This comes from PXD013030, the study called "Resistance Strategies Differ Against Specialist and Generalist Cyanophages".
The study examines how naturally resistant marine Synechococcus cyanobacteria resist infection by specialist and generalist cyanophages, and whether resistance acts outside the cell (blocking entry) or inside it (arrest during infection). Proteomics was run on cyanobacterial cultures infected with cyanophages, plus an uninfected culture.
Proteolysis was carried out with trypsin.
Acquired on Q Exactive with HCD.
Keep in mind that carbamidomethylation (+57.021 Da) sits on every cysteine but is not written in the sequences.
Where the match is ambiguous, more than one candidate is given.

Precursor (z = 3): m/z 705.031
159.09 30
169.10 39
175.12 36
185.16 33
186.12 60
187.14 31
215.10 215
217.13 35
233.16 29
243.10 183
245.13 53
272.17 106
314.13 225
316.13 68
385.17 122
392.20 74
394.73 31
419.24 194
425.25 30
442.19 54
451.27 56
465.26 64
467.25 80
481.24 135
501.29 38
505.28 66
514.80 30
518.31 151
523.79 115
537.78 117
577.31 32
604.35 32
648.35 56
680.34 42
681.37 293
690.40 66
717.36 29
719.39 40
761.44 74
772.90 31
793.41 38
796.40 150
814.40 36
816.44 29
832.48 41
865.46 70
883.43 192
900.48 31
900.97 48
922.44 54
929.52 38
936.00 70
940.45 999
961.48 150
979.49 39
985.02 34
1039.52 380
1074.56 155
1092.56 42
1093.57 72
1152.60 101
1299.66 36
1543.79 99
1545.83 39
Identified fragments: none made
Peptide call: unassigned